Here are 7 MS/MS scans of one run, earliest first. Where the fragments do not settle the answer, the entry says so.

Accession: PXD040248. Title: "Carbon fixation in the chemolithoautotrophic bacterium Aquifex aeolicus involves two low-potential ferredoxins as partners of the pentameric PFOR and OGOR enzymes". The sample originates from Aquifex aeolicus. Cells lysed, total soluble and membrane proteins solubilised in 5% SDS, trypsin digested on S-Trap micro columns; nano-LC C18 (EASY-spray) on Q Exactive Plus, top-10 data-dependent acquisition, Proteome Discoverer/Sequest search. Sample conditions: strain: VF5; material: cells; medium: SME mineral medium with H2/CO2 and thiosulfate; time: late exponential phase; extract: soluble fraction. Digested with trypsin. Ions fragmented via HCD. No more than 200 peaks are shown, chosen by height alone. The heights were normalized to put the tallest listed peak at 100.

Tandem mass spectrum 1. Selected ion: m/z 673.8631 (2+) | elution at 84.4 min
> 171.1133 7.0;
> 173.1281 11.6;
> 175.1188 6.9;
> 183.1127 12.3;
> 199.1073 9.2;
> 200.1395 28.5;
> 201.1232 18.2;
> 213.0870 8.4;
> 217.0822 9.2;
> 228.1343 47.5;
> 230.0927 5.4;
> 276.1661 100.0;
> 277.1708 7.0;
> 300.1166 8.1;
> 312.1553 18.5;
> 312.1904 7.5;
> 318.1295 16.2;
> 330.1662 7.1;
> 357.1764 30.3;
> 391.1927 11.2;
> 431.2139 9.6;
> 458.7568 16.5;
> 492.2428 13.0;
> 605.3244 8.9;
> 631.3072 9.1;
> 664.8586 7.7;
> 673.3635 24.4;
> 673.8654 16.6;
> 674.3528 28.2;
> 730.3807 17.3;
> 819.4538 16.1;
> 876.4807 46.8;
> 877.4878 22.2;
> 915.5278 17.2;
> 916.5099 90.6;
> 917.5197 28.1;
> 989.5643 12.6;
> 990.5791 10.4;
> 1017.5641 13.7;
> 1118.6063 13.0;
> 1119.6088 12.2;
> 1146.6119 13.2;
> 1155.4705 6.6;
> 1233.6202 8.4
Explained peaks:
ion	m/z
y2	276.1661
y8	916.5099
y8 isotope	917.5197
b3-H2O	312.1553
b2	201.1232
precursor^2+	673.8654
y8^2+	458.7568
int. SET	318.1295
y7	819.4538
y9	1017.5641
y4	492.2428
b2-H2O	183.1127
a2	173.1281
y3	391.1927
b4	431.2139
int. TP	199.1073
int. SE	217.0822
y5	605.3244
y11	1233.6202
int. SET-H2O	300.1166
precursor-H2O^2+	664.8586
int. PTL	312.1904
b3	330.1662
int. TP-CO	171.1133
y2 isotope	277.1708
y1	175.1188
Best match: LSETPTLLTN(+0.98)TR (99%)
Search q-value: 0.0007
Taxon: Aquifex aeolicus
Observed mass: 1345.712 Da
Residues whose order the peaks leave open: T6-L7

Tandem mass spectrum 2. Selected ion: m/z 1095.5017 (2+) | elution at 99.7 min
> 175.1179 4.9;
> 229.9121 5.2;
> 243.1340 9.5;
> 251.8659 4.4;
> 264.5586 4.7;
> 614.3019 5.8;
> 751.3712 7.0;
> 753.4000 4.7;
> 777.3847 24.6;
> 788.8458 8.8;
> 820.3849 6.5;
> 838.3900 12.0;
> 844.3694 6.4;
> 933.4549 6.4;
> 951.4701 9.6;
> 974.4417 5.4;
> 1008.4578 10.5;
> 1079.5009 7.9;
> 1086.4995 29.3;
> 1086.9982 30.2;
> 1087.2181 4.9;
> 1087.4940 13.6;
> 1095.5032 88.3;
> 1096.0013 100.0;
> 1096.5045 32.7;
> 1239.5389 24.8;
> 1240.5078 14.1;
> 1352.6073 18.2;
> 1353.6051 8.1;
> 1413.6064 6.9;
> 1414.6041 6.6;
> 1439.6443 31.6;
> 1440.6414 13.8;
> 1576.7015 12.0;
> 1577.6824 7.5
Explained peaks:
ion	m/z
precursor^2+ isotope	1096.0013
precursor^2+	1095.5032
precursor^2+ 2nd isotope	1096.5045
y13	1439.6443
precursor-H2O^2+ isotope	1086.9982
precursor-H2O^2+	1086.4995
y11	1239.5389
y7	777.3847
y12	1352.6073
y13 isotope	1440.6414
precursor-H2O^2+ 2nd isotope	1087.4940
y14	1576.7015
b7	838.3900
y9	1008.4578
b8	951.4701
b2	243.1340
y14^2+	788.8458
y12 isotope	1353.6051
y10	1079.5009
b6	751.3712
b12	1413.6064
b12 isotope	1414.6041
b7-H2O	820.3849
y15-H2O^2+	844.3694
b8-H2O	933.4549
b5	614.3019
y17^2+	974.4417
y1	175.1179
Best match: ELIEEHSLC(+57.02)AGC(+71.04)PESAAFR (75%) or another sequence or form (25%)
Observed mass: 2188.989 Da

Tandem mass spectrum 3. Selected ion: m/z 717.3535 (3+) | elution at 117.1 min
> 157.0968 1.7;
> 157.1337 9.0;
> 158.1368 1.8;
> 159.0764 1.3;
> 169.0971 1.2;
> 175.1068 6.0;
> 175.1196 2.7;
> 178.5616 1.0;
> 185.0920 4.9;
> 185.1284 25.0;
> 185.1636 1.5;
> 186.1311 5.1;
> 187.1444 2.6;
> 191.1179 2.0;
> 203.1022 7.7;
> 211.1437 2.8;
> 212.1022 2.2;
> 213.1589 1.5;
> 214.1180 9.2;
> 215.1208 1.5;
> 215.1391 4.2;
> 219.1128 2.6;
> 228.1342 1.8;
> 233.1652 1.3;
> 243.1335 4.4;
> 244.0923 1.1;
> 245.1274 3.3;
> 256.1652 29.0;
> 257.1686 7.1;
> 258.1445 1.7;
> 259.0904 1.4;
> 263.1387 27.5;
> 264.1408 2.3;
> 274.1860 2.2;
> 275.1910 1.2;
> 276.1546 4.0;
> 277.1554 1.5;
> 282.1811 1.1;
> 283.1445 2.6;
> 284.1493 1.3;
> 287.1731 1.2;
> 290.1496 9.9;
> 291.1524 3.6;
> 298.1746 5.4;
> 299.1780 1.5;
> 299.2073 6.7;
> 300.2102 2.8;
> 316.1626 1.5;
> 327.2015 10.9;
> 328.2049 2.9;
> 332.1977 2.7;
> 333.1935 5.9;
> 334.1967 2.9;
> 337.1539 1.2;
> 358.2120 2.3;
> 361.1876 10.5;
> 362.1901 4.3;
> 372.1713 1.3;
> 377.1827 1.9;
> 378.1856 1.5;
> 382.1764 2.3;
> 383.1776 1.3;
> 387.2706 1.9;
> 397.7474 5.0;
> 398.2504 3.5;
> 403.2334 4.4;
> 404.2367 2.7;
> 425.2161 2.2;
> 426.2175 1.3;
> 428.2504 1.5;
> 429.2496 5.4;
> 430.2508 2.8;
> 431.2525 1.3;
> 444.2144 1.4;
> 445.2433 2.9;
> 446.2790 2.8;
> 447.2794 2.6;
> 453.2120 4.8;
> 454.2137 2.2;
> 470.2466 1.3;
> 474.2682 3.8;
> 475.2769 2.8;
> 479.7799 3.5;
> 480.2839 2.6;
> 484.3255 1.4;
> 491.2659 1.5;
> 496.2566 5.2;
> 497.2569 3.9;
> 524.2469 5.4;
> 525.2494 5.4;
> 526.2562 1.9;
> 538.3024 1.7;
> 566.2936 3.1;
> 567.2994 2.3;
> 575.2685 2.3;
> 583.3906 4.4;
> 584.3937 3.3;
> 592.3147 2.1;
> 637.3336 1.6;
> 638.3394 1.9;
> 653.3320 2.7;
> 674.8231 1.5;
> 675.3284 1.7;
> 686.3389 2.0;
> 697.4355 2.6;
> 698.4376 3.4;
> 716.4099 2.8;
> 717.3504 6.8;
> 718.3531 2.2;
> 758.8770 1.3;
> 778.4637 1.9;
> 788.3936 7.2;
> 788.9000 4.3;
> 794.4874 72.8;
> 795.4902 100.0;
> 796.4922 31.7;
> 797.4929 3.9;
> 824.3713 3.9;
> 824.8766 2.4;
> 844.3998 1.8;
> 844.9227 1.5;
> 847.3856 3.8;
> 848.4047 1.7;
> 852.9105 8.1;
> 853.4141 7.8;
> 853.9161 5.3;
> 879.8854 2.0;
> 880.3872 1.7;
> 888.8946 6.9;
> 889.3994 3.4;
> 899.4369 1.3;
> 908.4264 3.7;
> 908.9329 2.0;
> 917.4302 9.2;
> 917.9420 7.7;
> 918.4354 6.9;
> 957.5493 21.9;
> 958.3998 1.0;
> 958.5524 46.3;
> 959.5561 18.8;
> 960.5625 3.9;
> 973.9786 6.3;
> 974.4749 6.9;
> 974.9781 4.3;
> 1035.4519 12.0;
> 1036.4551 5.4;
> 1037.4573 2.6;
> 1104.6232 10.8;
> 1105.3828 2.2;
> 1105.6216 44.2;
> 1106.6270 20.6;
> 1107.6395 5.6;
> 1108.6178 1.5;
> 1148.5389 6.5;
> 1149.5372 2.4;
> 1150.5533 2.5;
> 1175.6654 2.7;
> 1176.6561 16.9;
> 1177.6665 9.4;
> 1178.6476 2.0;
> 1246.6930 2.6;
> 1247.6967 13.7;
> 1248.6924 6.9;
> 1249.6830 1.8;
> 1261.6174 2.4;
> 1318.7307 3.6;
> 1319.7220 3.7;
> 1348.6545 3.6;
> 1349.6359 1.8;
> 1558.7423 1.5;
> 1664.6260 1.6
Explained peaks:
ion	m/z
y10	1035.4519
y18^2+	917.4302
y17^2+	852.9105
y17^2+ isotope	853.4141
b2	203.1022
y16^2+	788.3936
y19^2+ isotope	974.4749
y11	1148.5389
y19^2+	973.9786
a2	175.1068
y10 isotope	1036.4551
b3-H2O	298.1746
y17^2+ 2nd isotope	853.9161
b2-H2O	185.0920
y19^2+ 2nd isotope	974.9781
y16^2+ isotope	788.9000
y2	276.1546
y8	847.3856
y18-H2O^2+	908.4264
y13	1348.6545
y10 2nd isotope	1037.4573
y11 isotope	1149.5372
y12	1261.6174
y18-H2O^2+ isotope	908.9329
y17-NH3^2+	844.3998
y13^2+ isotope	675.3284
y2-H2O	258.1445
y13^2+	674.8231
b3-H2O isotope	299.1780
y2 isotope	277.1554
y16-NH3	1558.7423
Best match: TTLEEGGLSIIGMGEGRGDEK with an M+1 precursor (90%)
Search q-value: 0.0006
Taxon: Aquifex aeolicus
Observed mass: 2149.039 Da (M+1 peak)
Residues whose order the peaks leave open: G6-L8, G12-M13, G14-D19, E20-K21

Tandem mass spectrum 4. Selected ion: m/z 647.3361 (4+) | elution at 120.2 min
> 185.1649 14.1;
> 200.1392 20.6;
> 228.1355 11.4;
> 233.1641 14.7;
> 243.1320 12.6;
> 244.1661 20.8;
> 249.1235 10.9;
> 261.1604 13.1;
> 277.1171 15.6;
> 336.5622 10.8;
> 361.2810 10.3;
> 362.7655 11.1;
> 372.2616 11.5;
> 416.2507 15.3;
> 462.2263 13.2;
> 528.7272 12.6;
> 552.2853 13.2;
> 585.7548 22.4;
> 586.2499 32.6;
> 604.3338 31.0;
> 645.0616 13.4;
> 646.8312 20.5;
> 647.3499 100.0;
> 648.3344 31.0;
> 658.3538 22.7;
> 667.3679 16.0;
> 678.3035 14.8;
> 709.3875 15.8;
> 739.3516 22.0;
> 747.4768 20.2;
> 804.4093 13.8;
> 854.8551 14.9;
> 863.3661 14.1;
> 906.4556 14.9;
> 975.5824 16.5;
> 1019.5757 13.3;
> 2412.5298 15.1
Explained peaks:
ion	m/z
b10^2+	585.7548
y2	244.1661
y6	747.4768
y8	975.5824
b9^2+	528.7272
y3	372.2616
Best match: GEYHHDGFININNVDIYLVKPK with an M+1 precursor (90%)
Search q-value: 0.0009
Taxon: Aquifex aeolicus
Observed mass: 2585.315 Da (M+1 peak)
Residues whose order the peaks leave open: G1-I9, I11-V14, D15-I16, Y17-V19, P21-K22

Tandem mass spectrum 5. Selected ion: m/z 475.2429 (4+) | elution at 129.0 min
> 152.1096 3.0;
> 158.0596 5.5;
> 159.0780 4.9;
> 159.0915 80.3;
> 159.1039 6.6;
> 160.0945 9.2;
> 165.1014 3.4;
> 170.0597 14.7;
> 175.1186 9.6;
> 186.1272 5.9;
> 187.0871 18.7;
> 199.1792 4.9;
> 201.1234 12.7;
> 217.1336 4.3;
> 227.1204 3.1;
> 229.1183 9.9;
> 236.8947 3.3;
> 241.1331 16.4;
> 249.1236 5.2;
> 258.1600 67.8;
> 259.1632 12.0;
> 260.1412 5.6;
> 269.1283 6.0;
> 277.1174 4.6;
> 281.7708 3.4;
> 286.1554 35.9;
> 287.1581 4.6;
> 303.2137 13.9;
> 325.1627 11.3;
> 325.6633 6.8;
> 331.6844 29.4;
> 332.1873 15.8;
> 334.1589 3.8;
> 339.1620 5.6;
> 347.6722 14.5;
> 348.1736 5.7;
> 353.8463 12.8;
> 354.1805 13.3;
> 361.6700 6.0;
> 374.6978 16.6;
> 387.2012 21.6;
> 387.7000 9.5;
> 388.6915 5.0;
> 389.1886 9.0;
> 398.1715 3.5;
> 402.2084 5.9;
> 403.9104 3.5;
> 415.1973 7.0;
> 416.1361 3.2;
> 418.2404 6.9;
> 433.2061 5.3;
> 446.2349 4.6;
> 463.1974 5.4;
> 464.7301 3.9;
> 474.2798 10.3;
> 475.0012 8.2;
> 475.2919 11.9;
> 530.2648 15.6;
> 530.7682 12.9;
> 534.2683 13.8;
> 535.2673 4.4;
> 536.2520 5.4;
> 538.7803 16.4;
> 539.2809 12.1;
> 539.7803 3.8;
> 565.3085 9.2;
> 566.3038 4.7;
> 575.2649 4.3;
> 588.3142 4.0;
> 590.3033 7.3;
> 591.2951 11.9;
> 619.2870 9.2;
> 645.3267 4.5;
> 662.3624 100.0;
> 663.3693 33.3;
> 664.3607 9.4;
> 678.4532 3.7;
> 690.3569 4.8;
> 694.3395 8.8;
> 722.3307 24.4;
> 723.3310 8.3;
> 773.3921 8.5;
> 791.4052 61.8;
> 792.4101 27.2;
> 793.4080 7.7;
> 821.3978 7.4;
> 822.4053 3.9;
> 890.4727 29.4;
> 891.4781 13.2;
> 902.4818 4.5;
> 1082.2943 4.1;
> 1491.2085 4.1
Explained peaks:
ion	m/z
y5	662.3624
Imm-W	159.0915
int. WV-CO	258.1600
y6	791.4052
int. WV	286.1554
y5 isotope	663.3693
y5^2+	331.6844
y7	890.4727
y6 isotope	792.4101
b5	722.3307
y6-H2O^2+	387.2012
y8^2+	538.7803
y5^2+ isotope	332.1873
y8-NH3^2+	530.2648
y2	303.2137
y7 isotope	891.4781
y8-NH3^2+ isotope	530.7682
int. VE-CO	201.1234
y8^2+ isotope	539.2809
int. WV-CO isotope	259.1632
int. KEFW	591.2951
int. VE	229.1183
y6-H2O^2+ isotope	387.7000
y4	565.3085
Imm-W isotope	160.0945
b3	389.1886
a5	694.3395
y6-H2O	773.3921
b5 isotope	723.3310
a6	793.4080
b6	821.3978
int. WVE	415.1973
y3	418.2404
b5^2+	361.6700
b2	260.1412
b4	536.2520
int. EFW	463.1974
int. EF-CO	249.1236
int. WV isotope	287.1581
int. EF	277.1174
y9^2+	588.3142
b6 isotope	822.4053
y8^2+ 2nd isotope	539.7803
y2^2+	152.1096
Best match: MKEFWVWVEPFDRK with an M+1 precursor (99%)
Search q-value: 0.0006
Taxon: Aquifex aeolicus
Observed mass: 1896.942 Da (M+1 peak)
Residues whose order the peaks leave open: M1-K2, R13-K14

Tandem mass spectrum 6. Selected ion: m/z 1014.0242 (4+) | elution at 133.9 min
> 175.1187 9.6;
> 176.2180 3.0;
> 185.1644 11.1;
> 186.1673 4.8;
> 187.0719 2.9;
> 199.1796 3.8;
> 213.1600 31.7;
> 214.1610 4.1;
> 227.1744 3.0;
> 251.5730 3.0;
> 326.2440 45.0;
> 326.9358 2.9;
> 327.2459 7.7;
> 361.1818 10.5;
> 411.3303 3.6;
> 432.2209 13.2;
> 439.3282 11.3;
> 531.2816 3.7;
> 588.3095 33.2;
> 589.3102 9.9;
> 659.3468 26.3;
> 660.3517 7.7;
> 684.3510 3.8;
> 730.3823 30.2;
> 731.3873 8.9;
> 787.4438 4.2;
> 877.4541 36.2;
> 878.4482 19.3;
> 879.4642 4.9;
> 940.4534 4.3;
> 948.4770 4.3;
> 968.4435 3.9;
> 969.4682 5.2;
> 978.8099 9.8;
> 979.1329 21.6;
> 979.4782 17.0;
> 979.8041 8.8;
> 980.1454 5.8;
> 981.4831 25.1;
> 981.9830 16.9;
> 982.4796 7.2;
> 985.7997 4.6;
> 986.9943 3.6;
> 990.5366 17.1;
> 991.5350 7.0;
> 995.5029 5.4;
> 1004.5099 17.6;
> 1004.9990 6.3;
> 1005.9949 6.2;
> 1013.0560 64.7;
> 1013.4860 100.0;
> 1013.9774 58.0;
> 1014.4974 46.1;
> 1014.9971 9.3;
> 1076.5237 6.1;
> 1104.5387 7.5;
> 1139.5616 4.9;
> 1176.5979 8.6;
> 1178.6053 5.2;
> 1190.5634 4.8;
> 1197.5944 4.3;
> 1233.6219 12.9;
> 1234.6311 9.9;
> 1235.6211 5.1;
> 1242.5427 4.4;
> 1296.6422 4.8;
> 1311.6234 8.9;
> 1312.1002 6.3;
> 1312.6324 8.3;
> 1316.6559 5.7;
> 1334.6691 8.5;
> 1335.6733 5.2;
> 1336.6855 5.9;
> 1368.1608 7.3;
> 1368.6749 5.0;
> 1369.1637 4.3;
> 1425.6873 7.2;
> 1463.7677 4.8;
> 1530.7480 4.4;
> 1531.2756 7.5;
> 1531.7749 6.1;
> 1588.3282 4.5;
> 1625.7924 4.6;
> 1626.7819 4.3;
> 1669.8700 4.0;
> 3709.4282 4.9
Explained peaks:
ion	m/z
b3	326.2440
y9	877.4541
y6	588.3095
b2	213.1600
y8	730.3823
y7	659.3468
y10	990.5366
y4	432.2209
y13	1233.6219
b4	439.3282
a2	185.1644
y3	361.1818
y13 isotope	1234.6311
y6 isotope	589.3102
y1	175.1187
y8 isotope	731.3873
y12	1176.5979
y14	1334.6691
b3 isotope	327.2459
y7 isotope	660.3517
y10 isotope	991.5350
y14 2nd isotope	1336.6855
y14-H2O	1316.6559
y14 isotope	1335.6733
y17	1625.7924
y17 isotope	1626.7819
b2 isotope	214.1610
int. II-CO	199.1796
a4	411.3303
int. II	227.1744
int. GE	187.0719
Best match: IVIIPDGVKETDKNVIM(+15.99)GNTC(+57.02)LYGATGGELFAAGVAGER with an M+1 precursor (80%) or another sequence or form (20%)
Observed mass: 4052.068 Da (M+1 peak)

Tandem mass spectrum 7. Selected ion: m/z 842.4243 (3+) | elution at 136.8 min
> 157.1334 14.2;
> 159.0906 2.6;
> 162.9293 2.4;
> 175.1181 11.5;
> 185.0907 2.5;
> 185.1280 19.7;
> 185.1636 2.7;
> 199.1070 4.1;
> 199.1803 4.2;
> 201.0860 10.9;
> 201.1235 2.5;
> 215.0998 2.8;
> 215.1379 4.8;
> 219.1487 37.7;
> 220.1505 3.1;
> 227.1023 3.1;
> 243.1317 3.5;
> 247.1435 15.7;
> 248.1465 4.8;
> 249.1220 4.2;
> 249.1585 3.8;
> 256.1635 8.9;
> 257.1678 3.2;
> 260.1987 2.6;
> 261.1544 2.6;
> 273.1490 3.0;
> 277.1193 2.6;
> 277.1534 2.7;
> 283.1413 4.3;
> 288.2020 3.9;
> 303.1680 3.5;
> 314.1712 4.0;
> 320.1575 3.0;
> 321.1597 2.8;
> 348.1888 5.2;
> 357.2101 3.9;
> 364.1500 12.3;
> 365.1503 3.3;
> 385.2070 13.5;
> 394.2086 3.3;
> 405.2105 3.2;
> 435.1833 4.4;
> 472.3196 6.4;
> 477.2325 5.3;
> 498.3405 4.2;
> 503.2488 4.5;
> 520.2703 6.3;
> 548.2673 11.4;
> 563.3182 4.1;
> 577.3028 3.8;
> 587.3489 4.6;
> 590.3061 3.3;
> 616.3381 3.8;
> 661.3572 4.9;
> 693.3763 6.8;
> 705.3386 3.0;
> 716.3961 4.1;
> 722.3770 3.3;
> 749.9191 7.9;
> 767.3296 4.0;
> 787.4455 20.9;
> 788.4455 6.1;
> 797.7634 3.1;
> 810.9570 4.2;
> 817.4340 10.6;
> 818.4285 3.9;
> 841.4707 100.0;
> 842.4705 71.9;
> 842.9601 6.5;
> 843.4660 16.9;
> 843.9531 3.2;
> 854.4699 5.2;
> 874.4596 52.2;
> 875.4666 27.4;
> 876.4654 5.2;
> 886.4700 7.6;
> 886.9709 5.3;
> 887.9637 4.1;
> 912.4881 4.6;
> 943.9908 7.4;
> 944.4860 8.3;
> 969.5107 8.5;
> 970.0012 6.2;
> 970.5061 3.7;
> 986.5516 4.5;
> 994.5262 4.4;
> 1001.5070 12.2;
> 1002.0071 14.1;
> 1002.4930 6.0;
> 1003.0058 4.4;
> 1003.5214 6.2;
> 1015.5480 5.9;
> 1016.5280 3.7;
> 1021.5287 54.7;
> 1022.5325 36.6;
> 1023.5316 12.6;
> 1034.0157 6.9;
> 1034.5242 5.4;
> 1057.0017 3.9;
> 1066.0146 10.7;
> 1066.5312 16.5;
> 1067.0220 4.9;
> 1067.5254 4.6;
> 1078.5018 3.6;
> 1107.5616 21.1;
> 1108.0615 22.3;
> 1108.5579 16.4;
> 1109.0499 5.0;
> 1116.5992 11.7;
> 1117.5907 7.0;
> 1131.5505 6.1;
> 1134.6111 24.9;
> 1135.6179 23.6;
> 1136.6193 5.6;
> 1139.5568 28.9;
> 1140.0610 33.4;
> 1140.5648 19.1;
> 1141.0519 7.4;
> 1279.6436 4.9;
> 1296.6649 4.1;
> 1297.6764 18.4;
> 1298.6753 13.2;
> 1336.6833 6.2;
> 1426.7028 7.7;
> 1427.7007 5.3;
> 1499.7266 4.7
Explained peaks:
ion	m/z
a2	219.1487
y19^2+ isotope	1140.0610
y19^2+	1139.5568
y19-CH4SO^2+ isotope	1108.0615
y19-CH4SO^2+	1107.5616
y19^2+ 2nd isotope	1140.5648
y19-CH4SO^2+ 2nd isotope	1108.5579
b2	247.1435
y17^2+ isotope	1002.0071
y17^2+	1001.5070
y1	175.1181
y18^2+	1066.0146
y16^2+ isotope	944.4860
y13^2+	749.9191
y15^2+	886.4700
y16^2+	943.9908
y12^2+	693.3763
y15^2+ isotope	886.9709
y8-H2O	854.4699
y19-CH4SO^2+ 3rd isotope	1109.0499
b2 isotope	248.1465
y4	498.3405
y10^2+	563.3182
y18-H2O^2+	1057.0017
y2	288.2020
b3	394.2086
a2 isotope	220.1505
Imm-W	159.0906
Best match: FVFEDDSWLLM(+15.99)RPSGTEPLIR with an M+1 precursor (99%)
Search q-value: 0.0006
Taxon: Aquifex aeolicus
Observed mass: 2524.251 Da (M+1 peak)
Residues whose order the peaks leave open: F1-V2, S7-W8, L10-M11, R12-E17, P18-L19